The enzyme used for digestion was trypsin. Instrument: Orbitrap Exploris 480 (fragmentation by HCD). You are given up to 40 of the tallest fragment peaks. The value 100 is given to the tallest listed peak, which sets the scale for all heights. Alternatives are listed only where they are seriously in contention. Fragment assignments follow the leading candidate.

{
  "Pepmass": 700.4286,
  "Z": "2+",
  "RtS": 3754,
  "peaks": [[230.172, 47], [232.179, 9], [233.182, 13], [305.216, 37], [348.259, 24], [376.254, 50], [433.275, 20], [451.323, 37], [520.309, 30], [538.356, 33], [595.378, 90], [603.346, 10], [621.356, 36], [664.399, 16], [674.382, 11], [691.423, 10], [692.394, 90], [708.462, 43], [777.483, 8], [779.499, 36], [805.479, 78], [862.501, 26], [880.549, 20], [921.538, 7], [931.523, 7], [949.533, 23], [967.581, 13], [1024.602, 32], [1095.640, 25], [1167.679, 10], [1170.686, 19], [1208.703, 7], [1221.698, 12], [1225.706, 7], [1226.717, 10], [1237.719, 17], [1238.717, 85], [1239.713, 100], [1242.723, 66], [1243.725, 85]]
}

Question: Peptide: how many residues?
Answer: 9 residues long.

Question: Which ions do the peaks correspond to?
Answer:
y1 +K[TMTpro]	451.32
y2 +S	538.36
y3 +G	595.38
y4 +L	708.46
y5 +A	779.50
y6 +T	880.55
y7 +S	967.58
y8 +G	1024.60
b1 +[TMTpro]-A	376.25
b2 +G	433.28
b3 +S	520.31
b4 +T	621.36
b5 +A	692.39
b6 +L	805.48
b7 +G	862.50
b8 +S	949.53
b4-H2O	603.35
b5-H2O	674.38
b8-H2O	931.52
a1	348.26
a5	664.40
a6	777.48
a8	921.54
p-H2O(2+)	691.42
whole tag	305.22

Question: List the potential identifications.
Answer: [TMTpro]-AGSTALGSK[TMTpro] [0.99]

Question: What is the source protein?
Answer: Microtubule-associated protein 1A (Map1a, Q9QYR6), residues 2649 to 2657.

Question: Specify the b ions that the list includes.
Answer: b1, b2, b3, b4, b5, b6, b7 and b8.

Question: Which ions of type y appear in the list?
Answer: y1, y2, y3, y4, y5, y6, y7 and y8.

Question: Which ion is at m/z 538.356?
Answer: m/z 538.356, ion y2, the last 2 residues (SK), charge 1+.